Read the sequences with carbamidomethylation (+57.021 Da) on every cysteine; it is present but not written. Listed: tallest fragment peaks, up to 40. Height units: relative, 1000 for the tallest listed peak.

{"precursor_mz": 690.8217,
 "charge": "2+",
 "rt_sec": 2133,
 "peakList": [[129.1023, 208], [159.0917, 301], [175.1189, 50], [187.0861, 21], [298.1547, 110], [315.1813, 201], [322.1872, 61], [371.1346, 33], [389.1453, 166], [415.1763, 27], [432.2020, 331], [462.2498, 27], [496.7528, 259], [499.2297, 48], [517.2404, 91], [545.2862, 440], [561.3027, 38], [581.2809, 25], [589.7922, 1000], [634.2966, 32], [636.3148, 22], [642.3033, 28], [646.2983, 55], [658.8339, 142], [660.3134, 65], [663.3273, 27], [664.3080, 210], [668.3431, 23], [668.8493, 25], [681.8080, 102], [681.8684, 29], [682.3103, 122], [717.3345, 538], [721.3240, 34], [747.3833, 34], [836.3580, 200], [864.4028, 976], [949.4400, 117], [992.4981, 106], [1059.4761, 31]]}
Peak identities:
y9++	589.7922
y7+	864.4028
y6+	717.3345
y4+	545.2862
y3+	432.2020
Imm-W	159.0917
y8++	496.7528
b5+	664.3080
WK internal	315.1813
b7+	836.3580
b3+	389.1453
precursor-NH3++	682.3103
b8+	949.4400
y8+	992.4981
b4+	517.2404
y5+	660.3134
b5-H2O+	646.2983
y1+	175.1189
b4-H2O+	499.2297
b6+	721.3240
b3-H2O+	371.1346
y5-H2O+	642.3033
WKF internal	462.2498
y3-NH3+	415.1763
y9-NH3++	581.2809
a5+	636.3148
Match: SDWKFGDIPCR
Est. probability: 99%
Formula: C61H89N17O18S
Monoisotopic mass: 1379.6292 Da
Explained intensity: 86%
Bond coverage: 8 of 10
Neutral mass: 1379.629 Da
Stretches of unproven order: S1-D2, P9-C10

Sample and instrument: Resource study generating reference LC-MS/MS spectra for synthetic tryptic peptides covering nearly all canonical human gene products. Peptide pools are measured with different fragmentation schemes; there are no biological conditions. Recorded for this sample: run type: standard. The data were collected using HCD fragmentation. Material: synthetic peptides.